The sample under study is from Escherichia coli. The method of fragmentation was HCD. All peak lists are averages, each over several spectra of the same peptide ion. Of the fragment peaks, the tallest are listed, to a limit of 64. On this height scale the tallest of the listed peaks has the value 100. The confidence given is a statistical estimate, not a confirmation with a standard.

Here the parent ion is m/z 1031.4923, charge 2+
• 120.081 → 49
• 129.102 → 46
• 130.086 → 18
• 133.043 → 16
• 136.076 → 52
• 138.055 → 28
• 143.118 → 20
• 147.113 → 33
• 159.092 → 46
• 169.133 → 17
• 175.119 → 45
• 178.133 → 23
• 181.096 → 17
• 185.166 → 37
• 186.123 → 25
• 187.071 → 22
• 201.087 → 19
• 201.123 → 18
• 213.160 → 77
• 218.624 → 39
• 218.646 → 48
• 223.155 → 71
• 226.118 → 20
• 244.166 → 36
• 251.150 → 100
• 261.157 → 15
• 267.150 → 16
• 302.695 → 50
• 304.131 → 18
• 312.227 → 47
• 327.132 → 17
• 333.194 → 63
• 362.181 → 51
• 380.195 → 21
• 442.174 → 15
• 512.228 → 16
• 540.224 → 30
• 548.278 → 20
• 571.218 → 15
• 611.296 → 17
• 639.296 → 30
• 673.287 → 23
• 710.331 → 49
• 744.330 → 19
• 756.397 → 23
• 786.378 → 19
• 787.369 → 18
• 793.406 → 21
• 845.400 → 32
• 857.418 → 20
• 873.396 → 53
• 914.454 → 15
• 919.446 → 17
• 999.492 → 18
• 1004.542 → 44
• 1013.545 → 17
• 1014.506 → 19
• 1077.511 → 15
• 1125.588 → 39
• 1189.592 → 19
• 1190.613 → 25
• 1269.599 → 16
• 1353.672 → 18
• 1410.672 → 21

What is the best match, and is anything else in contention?
HLEC(cam)VAYPELGM(ox)EAIWK
Confidence in the match: very strong

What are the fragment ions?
{"b2": 251.150, "a2": 223.155, "y2": 333.194, "b7": 873.396, "imm Y": 136.076, "b3-H2O": 362.181, "b6": 710.331, "y1-H2O": 129.102, "imm W": 159.092, "y10-CH4SO": 1125.588, "y1": 147.113, "a7": 845.400, "b5": 639.296, "b4": 540.224, "y10 isotope": 1190.613, "int(PELGM(ox)E)": 673.287, "b3": 380.195, "y10": 1189.592, "y1-NH3": 130.086, "p-CH4SO^2": 999.492, "a5": 611.296, "b11": 1269.599, "imm C(cam)": 133.043, "a4": 512.228}

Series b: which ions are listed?
b2, b3, b4, b5, b6, b7 and b11.